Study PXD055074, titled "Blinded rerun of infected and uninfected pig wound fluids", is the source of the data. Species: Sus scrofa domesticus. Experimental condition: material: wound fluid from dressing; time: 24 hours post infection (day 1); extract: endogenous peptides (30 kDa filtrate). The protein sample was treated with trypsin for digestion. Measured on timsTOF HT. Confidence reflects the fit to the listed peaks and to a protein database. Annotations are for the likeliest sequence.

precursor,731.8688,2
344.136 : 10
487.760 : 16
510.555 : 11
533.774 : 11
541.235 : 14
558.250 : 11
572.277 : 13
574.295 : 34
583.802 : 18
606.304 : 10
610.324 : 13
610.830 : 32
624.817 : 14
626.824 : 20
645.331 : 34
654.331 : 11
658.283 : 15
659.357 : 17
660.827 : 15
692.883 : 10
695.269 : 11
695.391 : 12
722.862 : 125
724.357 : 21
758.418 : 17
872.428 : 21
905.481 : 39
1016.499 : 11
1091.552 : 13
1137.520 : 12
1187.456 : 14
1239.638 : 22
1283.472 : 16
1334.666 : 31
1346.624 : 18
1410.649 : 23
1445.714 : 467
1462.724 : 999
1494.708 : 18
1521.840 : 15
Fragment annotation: 574.295 -> y6, 645.331 -> y7 +A, 758.418 -> y8 +L, 905.481 -> y9 +F, 1091.552 -> y11 +GE, 610.324 -> y12++ +K, 1334.666 -> y13 +D, 558.250 -> b5, 722.862 -> p-H2O++, 1462.724 -> p
Rank 1: QDKGEFLAEGGGVR
Reliability: probable
Modified residues: none; Intensity explained: 59%; Bonds covered: 7 of 13; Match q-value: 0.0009; Peptide ends: one end was not made by the enzyme